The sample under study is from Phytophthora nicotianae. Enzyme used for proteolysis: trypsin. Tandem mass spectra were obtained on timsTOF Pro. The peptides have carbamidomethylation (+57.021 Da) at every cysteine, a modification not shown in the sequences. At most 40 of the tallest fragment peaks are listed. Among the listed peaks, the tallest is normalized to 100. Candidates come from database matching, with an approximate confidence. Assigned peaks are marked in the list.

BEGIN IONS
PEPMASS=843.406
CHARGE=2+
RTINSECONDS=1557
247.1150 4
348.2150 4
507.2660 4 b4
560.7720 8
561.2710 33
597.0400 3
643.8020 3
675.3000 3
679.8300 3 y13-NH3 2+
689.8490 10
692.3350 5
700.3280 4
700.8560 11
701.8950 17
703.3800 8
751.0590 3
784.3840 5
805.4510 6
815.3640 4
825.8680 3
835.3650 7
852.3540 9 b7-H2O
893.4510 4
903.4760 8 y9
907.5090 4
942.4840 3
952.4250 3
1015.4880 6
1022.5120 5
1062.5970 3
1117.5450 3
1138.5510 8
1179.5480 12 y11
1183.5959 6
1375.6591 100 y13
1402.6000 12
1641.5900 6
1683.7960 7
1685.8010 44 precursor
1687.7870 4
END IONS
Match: FYPVEM[+15.9949]SPTLSAAEK [60%] or anything else [40%]
Measured neutral mass: 1684.797 Da